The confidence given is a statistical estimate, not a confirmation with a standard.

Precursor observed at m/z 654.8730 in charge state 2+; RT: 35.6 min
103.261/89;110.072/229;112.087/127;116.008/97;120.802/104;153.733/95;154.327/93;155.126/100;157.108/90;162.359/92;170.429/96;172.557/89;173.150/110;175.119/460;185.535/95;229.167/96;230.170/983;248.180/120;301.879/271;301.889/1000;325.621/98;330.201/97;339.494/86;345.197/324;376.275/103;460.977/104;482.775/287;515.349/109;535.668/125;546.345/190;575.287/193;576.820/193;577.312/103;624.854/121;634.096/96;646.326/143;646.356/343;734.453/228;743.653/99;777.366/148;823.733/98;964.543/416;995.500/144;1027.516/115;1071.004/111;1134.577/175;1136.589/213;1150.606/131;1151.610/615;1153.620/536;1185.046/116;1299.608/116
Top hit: (+229.16)-DTEAMK(+229.16)R, 0.95
Molecular formula: C49[13C]8H99N13[15N]2O17S | Share of listed intensity explained: 37% | Bonds covered: 5 of 6 | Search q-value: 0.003 | Source protein: Vinculin (Vcl, Q64727) | Taxon: Mus musculus | Order not shown by the fragments: T2-E3
Matched peaks: 175.119 is y1 +R, 734.453 is y4 +AMK(+229.16), 964.543 is y6 +TE, 482.775 is y6 2+, 345.197 is b1 +(+229.16)-D, 575.287 is b3 +TE, 646.326 is b4 +A, 777.366 is b5 +M, 157.108 is y1-H2O, 515.349 is y2-NH3, 646.356 is parent-NH3 2+, 112.087 is immonium R-NH3, 230.170 is whole tag

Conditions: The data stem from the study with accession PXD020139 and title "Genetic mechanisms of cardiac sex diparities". Sample species: Mus musculus. Recorded for this sample: material: heart; mixed conditions: sexes and strains or genotypes in one TMT set; fraction: 3. Cleaved with trypsin. The instrument was Q Exactive HF, and the fragmentation method was HCD.